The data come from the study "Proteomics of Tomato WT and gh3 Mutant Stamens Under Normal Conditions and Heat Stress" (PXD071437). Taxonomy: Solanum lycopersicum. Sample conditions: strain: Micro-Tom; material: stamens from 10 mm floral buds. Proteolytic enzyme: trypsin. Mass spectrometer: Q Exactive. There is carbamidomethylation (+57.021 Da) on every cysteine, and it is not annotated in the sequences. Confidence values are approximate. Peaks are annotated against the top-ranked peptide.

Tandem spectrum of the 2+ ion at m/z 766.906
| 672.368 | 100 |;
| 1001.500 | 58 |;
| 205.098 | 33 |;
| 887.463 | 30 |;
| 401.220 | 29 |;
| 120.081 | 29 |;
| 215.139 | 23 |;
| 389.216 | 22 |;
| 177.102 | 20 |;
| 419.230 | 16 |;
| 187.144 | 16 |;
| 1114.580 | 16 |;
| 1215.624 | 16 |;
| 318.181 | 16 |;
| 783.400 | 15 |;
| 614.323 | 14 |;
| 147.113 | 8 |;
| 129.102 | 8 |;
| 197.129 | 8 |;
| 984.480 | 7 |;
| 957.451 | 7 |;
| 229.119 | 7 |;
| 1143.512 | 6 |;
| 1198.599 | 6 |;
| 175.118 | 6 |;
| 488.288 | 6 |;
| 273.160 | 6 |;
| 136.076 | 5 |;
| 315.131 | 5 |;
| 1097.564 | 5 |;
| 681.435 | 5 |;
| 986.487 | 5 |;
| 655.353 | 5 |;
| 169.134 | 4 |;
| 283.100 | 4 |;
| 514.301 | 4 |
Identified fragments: y1 +K = 147.113 | y4 +NGA = 389.216 | y5 +V = 488.288 | y7 +PS = 672.368 | y9 +SQ = 887.463 | y10 +N = 1001.500 | y11 +I = 1114.580 | y12 +T = 1215.624 | b2 +GF = 205.098 | b3 +L = 318.181 | b4 +T = 419.230 | y1-H2O = 129.102 | y7-NH3 = 655.353 | y8-NH3 = 783.400 | y10-NH3 = 984.480 | y11-NH3 = 1097.564 | y12-NH3 = 1198.599 | b4-H2O = 401.220 | b5-H2O = 514.301 | a2 = 177.102 | int LT-CO = 187.144 | int LT-H2O = 197.129 | int LT = 215.139 | imm(F) = 120.081
Sequence: GFLTINSQPSVNGAK
Reliability: secure
Molecular formula: C67H109N19O22; Protein: Methylenetetrahydrofolate reductase (A0A3Q7GLC6); Residues: 436-450; Taxon: Solanum lycopersicum